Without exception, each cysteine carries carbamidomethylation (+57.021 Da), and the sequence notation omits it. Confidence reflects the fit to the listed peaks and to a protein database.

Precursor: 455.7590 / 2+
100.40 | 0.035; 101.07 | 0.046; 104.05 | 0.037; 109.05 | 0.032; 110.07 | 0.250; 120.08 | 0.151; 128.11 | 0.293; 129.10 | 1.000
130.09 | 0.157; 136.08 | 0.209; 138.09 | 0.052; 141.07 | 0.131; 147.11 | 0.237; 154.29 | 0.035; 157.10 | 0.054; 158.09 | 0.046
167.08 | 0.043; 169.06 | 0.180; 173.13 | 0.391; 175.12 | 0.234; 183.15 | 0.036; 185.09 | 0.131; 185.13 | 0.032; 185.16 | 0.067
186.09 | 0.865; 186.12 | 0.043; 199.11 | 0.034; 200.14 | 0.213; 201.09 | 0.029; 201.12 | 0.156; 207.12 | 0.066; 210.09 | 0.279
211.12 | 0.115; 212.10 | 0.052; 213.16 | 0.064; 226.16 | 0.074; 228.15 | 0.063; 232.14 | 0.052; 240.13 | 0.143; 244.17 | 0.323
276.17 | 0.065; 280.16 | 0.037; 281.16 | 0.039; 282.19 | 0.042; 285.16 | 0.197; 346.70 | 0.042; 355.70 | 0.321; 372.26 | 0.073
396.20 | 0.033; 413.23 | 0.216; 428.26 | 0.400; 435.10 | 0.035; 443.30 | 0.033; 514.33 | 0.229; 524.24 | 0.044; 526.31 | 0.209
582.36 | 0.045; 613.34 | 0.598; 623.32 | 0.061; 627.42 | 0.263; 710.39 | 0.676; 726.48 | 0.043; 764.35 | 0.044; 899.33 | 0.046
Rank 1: VTPSLHTR
Posterior probability: 99%
PTMs: none; Precursor error: +0.3 ppm; Share of listed intensity explained: 32%; Backbone bonds with an ion: 6 of 7; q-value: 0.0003; Taxon: Neurospora crassa; Neutral mass: 909.503 Da; Order not fixed by the main ion series: V1-T2
Peak assignments:
710.39 → y(6)
613.34 → y(5)
173.13 → a(2)
355.70 → y(6)(2+)
110.07 → Imm-H
175.12 → y(1)
413.23 → y(3)
526.31 → y(4)
201.12 → b(2)
276.17 → y(2)
158.09 → y(1)-NH3
346.70 → y(6)-H2O(2+)
280.16 → b(3)-H2O
396.20 → y(3)-NH3

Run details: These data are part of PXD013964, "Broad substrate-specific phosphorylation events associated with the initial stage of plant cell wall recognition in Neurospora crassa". Species of origin: Neurospora crassa. The proteins were cleaved with trypsin. The instrument used was Q Exactive.